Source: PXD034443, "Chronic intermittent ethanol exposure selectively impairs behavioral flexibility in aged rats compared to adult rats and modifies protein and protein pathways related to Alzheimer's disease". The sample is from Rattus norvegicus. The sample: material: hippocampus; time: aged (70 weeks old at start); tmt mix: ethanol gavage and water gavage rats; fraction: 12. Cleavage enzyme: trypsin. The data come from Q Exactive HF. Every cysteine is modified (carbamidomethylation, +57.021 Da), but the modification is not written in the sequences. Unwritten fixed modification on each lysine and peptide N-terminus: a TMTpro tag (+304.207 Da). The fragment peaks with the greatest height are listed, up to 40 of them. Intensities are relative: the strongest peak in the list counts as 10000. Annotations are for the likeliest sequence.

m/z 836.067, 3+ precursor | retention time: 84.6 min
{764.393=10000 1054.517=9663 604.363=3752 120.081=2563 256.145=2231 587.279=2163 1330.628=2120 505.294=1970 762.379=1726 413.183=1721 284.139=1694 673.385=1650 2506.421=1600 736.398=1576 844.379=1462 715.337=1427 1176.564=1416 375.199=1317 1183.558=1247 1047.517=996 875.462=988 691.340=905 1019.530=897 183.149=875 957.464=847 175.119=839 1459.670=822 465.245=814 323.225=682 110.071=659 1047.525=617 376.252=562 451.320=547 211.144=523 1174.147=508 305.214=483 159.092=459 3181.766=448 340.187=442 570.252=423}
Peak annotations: 175.119 is y1 +R; 375.199 is y3 +AE; 587.279 is y5 +PN[Deamidated]; 715.337 is y6 +Q; 844.379 is y7 +E; 957.464 is y8 +L; 1054.517 is y9 +P; 1183.558 is y10 +E; 1330.628 is y11 +F; 1459.670 is y12 +E; 376.252 is b1 +A; 505.294 is b2 +E; 604.363 is b3 +V; 764.393 is b4 +C; 1047.525 is b6 +PW; 1176.564 is b7 +E; 570.252 is y5-NH3; 736.398 is a4; 1019.530 is a6; 183.149 is PL-CO internal; 211.144 is PL internal; 256.145 is PW-CO internal; 284.139 is PW internal; 340.187 is EPL internal; 413.183 is PWE internal; 120.081 is imm F; 159.092 is imm W; 305.214 is intact tag
Suggested sequence: AEVCPWEFEPLEQPN[Deamidated]AER
Est. probability: 0.98
Also possible: n/a
Modifications: deamidation on N15
Formula: C105[13C]7H165N25[15N]2O36S
Matched intensity: 82%
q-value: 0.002
Protein: Metabotropic glycine receptor (Gpr158, D4A6L0)
Residues: 1165-1182
Precursor neutral mass: 2505.179 Da
Residues whose order the peaks leave open: P5-W6, P14-N15, A16-E17